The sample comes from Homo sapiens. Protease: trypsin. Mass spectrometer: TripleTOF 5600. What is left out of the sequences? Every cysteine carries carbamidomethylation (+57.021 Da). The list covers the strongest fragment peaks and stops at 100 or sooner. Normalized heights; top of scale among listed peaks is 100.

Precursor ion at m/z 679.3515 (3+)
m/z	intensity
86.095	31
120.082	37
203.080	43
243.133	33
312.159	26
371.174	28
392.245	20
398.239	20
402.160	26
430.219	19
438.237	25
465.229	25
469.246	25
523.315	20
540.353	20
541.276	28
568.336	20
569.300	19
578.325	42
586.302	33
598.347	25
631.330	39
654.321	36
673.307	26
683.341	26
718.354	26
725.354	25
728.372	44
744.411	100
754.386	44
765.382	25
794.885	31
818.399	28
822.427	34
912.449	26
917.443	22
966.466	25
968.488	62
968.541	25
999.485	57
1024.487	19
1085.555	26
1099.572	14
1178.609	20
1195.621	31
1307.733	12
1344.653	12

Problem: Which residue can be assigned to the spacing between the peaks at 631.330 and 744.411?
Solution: The difference is 113.081, which corresponds to leucine or isoleucine (L/I), residue mass 113.084.

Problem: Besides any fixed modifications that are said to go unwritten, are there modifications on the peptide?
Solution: No reportable modification.

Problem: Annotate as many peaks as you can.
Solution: 469.246 = y3 +FFR | 683.341 = y5 +DV | 754.386 = y6 +A | 912.449 = y8 +GT | 999.485 = y9 +S | 1195.621 = y11 +PV | 371.174 = b3 +CPL | 631.330 = b5 +IF | 744.411 = b6 +L | 541.276 = y10-NH3²⁺ | 86.095 = L/I immonium | 120.082 = F immonium

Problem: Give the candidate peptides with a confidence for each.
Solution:
* CPLIFLPPVSGTADVFFR (prob. 0.90)

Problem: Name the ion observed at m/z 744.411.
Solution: m/z 744.411 = b6; the first 6 residues (CPLIFL), charge 1+.

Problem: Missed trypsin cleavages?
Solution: No missed cleavages.

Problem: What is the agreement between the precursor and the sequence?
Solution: The error is -13.5 ppm relative to the theoretical m/z of 679.3606.